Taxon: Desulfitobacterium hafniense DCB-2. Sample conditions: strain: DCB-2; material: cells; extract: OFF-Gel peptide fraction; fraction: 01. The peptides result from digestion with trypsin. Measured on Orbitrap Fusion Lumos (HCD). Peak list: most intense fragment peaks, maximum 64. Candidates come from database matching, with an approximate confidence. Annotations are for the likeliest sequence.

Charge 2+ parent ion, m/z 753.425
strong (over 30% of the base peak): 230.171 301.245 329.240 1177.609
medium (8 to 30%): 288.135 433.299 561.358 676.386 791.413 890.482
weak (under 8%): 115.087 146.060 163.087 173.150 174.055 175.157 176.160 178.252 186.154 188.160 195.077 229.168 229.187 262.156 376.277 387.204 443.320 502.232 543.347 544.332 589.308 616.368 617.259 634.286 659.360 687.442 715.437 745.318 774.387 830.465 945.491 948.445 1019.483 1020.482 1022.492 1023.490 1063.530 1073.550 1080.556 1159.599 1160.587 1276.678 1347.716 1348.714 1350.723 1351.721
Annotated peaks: 230.171 is intact tag; 288.135 is internal PW[Trp->Kynurenin]; 301.245 is a1; 329.240 is b1; 376.277 is y1; 387.204 is y5-H2O++; 433.299 is y2; 502.232 is internal PW[Trp->Kynurenin]VD; 543.347 is y3-H2O; 544.332 is y3-NH3; 561.358 is y3; 589.308 is y8++; 616.368 is b3; 617.259 is internal PW[Trp->Kynurenin]VDD; 659.360 is y4-NH3; 676.386 is y4; 687.442 is a4; 715.437 is b4; 745.318 is internal PW[Trp->Kynurenin]VDDQ; 774.387 is y5-NH3; 791.413 is y5; 830.465 is b5; 890.482 is y6; 945.491 is b6; 1063.530 is y7-NH3; 1073.550 is b7; 1080.556 is y7; 1159.599 is y8-H2O; 1160.587 is y8-NH3; 1177.609 is y8
Proposed sequence: [TMT6plex]-VPW[Trp->Kynurenin]VDDQGK[TMT6plex] - good
Mods: a TMT 6/10/11-plex tag on the N-terminus, oxidation to kynurenine on W3 and a TMT 6/10/11-plex tag on K9 | Chemical formula: C62[13C]8H110N14[15N]2O20 | Calculated mass: 1504.8291 Da | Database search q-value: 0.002 | From protein: Glutamate dehydrogenase (Dhaf_4852, B8G0B1) | Protein positions: 62-70 | Taxon: Desulfitobacterium hafniense